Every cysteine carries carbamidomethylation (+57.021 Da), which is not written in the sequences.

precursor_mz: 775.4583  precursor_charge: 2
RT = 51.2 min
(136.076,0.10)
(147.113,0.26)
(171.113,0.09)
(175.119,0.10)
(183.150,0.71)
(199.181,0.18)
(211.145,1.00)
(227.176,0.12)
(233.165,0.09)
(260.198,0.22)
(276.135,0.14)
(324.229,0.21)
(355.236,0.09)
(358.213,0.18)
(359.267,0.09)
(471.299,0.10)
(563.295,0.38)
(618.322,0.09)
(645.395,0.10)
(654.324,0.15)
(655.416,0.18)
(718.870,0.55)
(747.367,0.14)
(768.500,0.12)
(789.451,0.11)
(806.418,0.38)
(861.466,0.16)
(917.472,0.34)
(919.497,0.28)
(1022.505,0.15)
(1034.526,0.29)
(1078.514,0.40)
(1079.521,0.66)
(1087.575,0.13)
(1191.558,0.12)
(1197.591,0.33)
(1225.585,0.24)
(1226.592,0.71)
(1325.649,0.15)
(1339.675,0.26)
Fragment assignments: {"147.113": "y1", "655.416": "y7", "768.500": "y8", "171.113": "b2"}
Possible sequences:
1) AVGNVNNIIGPALIGK: good, 90%
Chemical formula: C69H120N20O20 | Monoisotopic mass: 1548.8988 Da | Precursor error: +2.1 ppm | Share of listed intensity explained: 6% | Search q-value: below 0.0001
Likely co-fragmented peptide: LPLFGCTDSAQVLK, charge 2, m/z 774.91; its peaks: b2 211.145, y2 260.198, b3 324.229, y3 359.267, b4 471.299, y6 645.395, y8 861.466, y10 1078.514, y11 1225.585

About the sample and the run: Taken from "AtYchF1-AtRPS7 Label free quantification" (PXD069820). The sample material stems from Arabidopsis thaliana. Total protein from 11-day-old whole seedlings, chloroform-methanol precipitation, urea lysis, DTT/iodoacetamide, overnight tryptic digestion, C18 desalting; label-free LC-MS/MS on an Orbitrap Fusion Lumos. Sample conditions: material: whole seedlings; time: 11 days old. Proteins were subjected to digestion with trypsin. These are HCD spectra acquired on Orbitrap Fusion Lumos.